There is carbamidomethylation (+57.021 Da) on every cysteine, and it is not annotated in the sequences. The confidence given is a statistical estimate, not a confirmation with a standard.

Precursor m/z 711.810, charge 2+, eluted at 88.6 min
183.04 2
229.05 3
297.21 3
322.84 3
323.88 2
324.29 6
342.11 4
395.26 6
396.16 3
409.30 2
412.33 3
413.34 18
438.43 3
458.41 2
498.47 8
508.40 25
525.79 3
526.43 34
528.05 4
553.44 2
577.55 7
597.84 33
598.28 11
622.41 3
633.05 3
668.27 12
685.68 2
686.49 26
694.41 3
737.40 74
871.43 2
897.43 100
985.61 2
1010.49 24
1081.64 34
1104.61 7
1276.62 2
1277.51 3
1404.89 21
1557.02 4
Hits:
- EVIALCPSDCMK: 99%
Calculated monoisotopic mass: 1421.6353 Da; Share of listed intensity explained: 78%; Protein's organism: Desulfonema limicola; Order not shown by the fragments: E1-V2, P7-S8, C10-K12
Peak annotations:
183.04 2 ?
229.05 3 ?
297.21 3 ?
322.84 3 ?
323.88 2 ?
324.29 6 b_3-H2O
342.11 4 ?
395.26 6 b_4-H2O
396.16 3 ?
409.30 2 ?
412.33 3 ?
413.34 18 b_4
438.43 3 y_3
458.41 2 ?
498.47 8 a_5
508.40 25 b_5-H2O
525.79 3 ?
526.43 34 b_5
528.05 4 ?
553.44 2 y_4
577.55 7 ?
597.84 33 y_10^2
598.28 11 ?
622.41 3 y_5-H2O
633.05 3 ?
668.27 12 ?
685.68 2 ?
686.49 26 b_6
694.41 3 ?
737.40 74 y_6
871.43 2 ?
897.43 100 y_7
985.61 2 b_9
1010.49 24 y_8
1081.64 34 y_9
1104.61 7 ?
1276.62 2 ?
1277.51 3 ?
1404.89 21 ?
1557.02 4 ?

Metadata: The material is from Desulfonema limicola str. Jadebusen. Sample conditions: strain: Jadebusen; material: cells; extract: whole-cell urea/thiourea lysate, tryptic in-solution digest (shotgun). Protease: trypsin. MS used: Bruker Daltonics amaZon series. Expect fragment mass errors of up to 0.5 m/z.